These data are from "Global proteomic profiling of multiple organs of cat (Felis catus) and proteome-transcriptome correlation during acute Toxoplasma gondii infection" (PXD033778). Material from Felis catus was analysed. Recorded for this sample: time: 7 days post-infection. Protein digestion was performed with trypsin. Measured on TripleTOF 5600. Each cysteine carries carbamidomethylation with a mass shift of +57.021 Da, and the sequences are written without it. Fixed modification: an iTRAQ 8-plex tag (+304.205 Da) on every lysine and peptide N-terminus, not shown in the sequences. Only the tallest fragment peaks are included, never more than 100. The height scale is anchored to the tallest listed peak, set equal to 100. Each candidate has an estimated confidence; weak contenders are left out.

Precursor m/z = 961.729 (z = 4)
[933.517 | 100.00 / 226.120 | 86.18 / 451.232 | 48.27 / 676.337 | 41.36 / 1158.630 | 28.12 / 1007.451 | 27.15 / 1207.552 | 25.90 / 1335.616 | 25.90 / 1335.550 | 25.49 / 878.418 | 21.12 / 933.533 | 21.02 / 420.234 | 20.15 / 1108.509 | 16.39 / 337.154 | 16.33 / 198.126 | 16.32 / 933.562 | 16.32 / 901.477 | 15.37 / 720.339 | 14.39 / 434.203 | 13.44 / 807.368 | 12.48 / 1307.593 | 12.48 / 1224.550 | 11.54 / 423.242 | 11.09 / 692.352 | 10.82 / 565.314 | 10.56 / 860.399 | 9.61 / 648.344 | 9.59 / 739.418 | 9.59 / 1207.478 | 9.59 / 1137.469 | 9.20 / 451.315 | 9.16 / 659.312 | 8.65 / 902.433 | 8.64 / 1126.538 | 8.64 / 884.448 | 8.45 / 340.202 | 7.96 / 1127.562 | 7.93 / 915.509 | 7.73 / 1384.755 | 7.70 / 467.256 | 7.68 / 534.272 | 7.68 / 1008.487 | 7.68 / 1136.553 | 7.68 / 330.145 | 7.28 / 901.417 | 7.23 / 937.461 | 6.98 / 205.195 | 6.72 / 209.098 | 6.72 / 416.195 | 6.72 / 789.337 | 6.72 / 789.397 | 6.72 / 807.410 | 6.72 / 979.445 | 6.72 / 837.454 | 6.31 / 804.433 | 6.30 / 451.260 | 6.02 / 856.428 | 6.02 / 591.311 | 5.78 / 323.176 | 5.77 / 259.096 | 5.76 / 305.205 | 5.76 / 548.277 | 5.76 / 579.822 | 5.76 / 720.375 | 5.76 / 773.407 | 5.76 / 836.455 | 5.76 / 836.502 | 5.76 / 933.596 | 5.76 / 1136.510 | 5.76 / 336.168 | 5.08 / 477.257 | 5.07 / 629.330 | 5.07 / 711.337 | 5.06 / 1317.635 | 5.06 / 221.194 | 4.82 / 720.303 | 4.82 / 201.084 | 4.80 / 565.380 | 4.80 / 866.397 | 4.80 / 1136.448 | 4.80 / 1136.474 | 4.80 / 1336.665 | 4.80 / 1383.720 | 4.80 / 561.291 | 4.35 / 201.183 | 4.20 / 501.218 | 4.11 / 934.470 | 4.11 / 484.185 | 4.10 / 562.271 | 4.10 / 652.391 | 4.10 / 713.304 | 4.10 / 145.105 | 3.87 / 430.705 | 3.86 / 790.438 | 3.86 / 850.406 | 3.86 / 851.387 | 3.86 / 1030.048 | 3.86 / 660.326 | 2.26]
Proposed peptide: DGGGESAEEAQPQPQPQPQPQPQPQPPSSNK
Match confidence: 0.99
PTMs: only the fixed ones
Chemical formula: C149[13C]14H255N47[15N]2O58
Share of listed intensity explained: 32%
Bonds covered: 16 of 30
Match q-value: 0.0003
From protein: Serine/threonine-protein phosphatase 2A 56 kDa regulatory subunit (PPP2R5D, A0ABI8AGV4)
Species: Felis catus
Neutral mass: 3842.887 Da
Order not fixed by the main ion series: P12-Q15, P16-Q23, P24-Q25, S29-N30
Ions assigned: b1 = 420.23, y1 = 451.32, b2 = 477.26, int. PQPQP = 548.28, y8(2+) = 579.82, b4 = 591.31, y3 = 652.39, int. PQPQPQ = 676.34, a5 = 692.35, b5 = 720.34, y4 = 739.42, b6 = 807.37, b7-18 = 860.40, b7 = 878.42, y6-18 = 915.51, y6 = 933.53, b8 = 1007.45, y16(2+) = 1030.05, a9 = 1108.51, b9 = 1136.51, y8 = 1158.63, b10 = 1207.55, a11 = 1307.59, b11 = 1335.62